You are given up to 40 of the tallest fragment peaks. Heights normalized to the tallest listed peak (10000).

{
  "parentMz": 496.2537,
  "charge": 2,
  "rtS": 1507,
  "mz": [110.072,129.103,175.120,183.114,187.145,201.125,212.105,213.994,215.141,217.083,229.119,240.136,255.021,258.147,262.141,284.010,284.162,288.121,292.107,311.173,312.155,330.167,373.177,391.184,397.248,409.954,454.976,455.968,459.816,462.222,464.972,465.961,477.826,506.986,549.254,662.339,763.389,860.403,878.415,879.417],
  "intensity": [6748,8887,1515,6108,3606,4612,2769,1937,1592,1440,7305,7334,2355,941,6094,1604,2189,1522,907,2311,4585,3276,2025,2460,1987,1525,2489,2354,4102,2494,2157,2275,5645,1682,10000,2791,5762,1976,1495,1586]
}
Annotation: 549.254 = y(5) | 240.136 = EK-H2O internal | 229.119 = b(2) | 262.141 = y(2) | 763.389 = y(7) | 201.125 = a(2) | 312.155 = b(3)-H2O | 187.145 = TL-CO internal | 330.167 = b(3) | 662.339 = y(6) | 462.222 = y(4) | 391.184 = y(3) | 373.177 = y(3)-H2O | 860.403 = y(8)-H2O | 215.141 = TL internal | 879.417 = y(8) M+1 | 288.121 = SAE internal | 878.415 = y(8) | 217.083 = DT internal | 258.147 = EK internal
Proposed peptide: LDTLSAEKD
Estimated probability: 0.99
Chemical formula: C41H70N10O18 | Monoisotopic mass: 990.4870 Da | Precursor error: +5.9 ppm | Observed mass: 990.493 Da

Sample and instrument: The sample was sourced from Homo sapiens. Fragmentation = HCD.